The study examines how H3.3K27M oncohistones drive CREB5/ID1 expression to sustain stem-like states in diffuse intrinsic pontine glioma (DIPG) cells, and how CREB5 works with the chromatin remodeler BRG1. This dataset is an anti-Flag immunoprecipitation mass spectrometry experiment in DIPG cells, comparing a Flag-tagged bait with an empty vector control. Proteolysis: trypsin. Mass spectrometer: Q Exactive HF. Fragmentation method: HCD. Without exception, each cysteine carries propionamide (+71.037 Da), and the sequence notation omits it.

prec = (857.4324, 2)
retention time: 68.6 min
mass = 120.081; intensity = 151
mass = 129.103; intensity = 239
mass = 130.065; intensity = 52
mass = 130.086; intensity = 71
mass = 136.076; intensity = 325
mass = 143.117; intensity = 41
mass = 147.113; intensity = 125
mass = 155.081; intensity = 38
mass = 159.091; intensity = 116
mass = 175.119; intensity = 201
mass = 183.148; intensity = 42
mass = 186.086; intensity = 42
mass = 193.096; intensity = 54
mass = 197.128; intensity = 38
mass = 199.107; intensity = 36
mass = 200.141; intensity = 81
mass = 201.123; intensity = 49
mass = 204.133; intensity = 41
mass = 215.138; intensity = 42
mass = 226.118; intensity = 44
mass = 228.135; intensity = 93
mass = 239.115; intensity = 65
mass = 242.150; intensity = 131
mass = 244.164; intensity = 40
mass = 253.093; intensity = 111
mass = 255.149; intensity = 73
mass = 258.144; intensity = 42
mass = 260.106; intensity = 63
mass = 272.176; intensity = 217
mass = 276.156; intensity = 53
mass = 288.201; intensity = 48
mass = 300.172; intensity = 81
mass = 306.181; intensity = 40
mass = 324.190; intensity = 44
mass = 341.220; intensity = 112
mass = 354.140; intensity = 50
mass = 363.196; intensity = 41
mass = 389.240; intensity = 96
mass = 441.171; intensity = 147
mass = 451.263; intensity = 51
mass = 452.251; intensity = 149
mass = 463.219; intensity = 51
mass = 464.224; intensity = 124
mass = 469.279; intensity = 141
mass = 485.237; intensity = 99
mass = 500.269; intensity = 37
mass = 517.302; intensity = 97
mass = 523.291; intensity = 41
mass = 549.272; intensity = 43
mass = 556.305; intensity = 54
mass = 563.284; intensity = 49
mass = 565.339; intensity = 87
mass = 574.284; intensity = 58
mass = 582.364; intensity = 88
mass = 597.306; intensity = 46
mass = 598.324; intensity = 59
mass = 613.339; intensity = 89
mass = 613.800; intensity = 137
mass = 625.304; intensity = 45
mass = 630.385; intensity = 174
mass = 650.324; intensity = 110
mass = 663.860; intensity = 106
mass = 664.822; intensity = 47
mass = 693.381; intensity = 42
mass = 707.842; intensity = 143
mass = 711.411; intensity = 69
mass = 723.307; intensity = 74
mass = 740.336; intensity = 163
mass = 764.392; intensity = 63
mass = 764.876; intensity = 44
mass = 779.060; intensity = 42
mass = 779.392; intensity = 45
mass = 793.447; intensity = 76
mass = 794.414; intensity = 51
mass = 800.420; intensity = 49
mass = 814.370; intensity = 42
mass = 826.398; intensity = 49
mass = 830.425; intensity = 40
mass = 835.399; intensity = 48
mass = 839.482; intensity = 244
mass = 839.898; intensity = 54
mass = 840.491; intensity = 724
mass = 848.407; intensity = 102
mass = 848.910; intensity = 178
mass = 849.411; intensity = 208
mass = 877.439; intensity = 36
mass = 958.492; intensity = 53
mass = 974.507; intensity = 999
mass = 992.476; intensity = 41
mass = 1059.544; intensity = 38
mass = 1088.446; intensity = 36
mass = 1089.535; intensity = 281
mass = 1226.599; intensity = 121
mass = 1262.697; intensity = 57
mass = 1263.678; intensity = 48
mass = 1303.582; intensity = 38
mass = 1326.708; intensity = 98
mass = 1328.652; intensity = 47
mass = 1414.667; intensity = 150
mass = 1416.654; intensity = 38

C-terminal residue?
Residue: arginine (R).

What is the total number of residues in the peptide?
Length: 14 residues.

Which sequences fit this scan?
1. WLSTHDPNITWSTR | 90%

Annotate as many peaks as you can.
175.12 (y1 +R) | 363.20 (y3 +ST) | 549.27 (y4 +W) | 650.32 (y5 +T) | 877.44 (y7 +NI) | 974.51 (y8 +P) | 1089.54 (y9 +D) | 1226.60 (y10 +H) | 613.80 (y10²⁺) | 1414.67 (y12 +ST) | 707.84 (y12²⁺) | 764.39 (y13²⁺ +L) | 300.17 (b2 +WL) | 625.30 (b5 +STH) | 740.34 (b6 +D) | 574.28 (b10-H2O²⁺) | 272.18 (a2) | 848.41 (precursor-H2O²⁺) | 848.91 (precursor-NH3²⁺) | 354.14 (int THD) | 441.17 (int STHD) | 159.09 (Imm-W) | 849.41 (precursor-NH3²⁺ M+1)